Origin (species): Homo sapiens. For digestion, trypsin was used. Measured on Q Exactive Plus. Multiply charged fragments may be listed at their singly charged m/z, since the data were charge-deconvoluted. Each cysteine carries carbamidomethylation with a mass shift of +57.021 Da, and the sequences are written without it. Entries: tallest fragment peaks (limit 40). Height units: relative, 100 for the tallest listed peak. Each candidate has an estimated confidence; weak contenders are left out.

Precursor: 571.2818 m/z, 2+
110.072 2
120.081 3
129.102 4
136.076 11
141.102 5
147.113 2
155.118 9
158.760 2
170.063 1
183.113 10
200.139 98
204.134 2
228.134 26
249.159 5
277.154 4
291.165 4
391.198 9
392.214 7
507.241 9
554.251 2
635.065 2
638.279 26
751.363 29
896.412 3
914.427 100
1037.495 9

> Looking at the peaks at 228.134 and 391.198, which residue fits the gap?
The two peaks differ by 163.064; this matches tyrosine (Y), residue mass 163.063.

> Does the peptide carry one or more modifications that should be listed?
None.

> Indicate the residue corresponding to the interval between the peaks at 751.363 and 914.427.
The step is 163.064; tyrosine (Y) has residue mass 163.063 and matches it.

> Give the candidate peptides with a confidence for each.
NIYLMDTSGK
ID confidence: very strong

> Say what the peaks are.
147.113 y1, 204.134 y2, 291.165 y3, 392.214 y4, 507.241 y5, 638.279 y6, 751.363 y7, 914.427 y8, 228.134 b2, 391.198 b3, 129.102 y1-H2O, 896.412 y8-H2O, 200.139 a2, 249.159 internal IY-CO, 277.154 internal IY, 136.076 imm Y

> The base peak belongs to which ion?
The identity of the m/z 914.427 peak is y8: the last 8 residues (YLMDTSGK), charge 1+.

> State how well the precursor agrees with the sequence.
Since the calculated m/z is 571.2815, the error works out to +0.5 ppm.

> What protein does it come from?
Replication protein A 70 kDa DNA-binding subunit (RPA1, P27694), residues 345 to 354.

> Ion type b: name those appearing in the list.
b2 and b3.